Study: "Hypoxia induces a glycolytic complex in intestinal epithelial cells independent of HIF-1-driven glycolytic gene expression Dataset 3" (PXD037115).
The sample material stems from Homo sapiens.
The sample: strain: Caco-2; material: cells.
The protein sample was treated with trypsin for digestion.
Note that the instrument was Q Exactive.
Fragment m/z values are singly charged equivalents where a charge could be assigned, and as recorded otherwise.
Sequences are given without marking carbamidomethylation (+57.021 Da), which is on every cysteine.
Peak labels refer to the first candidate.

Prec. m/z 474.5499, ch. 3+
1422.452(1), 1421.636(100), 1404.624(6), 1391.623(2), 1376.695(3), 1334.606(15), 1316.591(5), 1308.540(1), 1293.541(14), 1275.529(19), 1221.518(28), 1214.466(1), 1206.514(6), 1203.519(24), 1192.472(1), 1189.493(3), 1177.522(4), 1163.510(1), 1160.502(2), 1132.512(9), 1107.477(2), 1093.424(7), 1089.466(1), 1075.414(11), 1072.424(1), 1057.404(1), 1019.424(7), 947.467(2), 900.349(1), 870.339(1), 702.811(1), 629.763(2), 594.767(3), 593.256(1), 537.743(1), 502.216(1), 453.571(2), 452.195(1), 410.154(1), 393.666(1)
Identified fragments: no ion series assigned
Plausible peptides: none found